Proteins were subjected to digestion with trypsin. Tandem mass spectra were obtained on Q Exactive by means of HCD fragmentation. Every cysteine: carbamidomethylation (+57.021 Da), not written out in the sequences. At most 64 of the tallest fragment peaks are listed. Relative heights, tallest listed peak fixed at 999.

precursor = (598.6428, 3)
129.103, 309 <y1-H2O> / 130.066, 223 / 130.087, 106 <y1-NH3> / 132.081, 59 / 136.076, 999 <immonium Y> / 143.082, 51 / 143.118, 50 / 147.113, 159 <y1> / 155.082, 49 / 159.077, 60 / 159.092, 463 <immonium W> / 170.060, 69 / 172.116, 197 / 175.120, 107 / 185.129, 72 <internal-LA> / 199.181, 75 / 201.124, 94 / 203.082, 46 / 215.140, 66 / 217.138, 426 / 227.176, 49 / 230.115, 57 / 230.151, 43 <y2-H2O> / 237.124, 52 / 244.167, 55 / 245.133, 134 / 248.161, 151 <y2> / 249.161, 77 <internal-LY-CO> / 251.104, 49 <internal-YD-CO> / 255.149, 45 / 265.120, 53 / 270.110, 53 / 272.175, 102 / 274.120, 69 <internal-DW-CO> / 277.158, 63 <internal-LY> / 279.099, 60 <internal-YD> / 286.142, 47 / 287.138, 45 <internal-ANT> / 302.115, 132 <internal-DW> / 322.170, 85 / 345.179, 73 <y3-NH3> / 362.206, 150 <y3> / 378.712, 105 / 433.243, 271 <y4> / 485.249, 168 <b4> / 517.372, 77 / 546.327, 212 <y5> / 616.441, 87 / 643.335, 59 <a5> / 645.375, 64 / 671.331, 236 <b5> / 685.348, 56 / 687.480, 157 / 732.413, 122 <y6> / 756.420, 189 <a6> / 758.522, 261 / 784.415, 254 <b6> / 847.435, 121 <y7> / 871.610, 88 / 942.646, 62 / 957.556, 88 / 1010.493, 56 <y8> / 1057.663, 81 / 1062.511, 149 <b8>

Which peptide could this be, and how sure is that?
VNRDWLYDWLANTK 0.99

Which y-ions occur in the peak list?
y1, y2, y3, y4, y5, y6, y7 and y8.

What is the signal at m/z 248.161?
That's y2 at m/z 248.161, in other words the last 2 residues (TK), charge 1+.

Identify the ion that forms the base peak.
The peak at m/z 136.076 is the ion immonium Y, which here means the immonium ion of tyrosine.

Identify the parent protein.
Hypothetical (Tetraheme) protein (KSMBR1_1463, Q1PZE9, Kuenenia stuttgartiensis), residues 194 to 207; it is shared, with other genes numbering 1.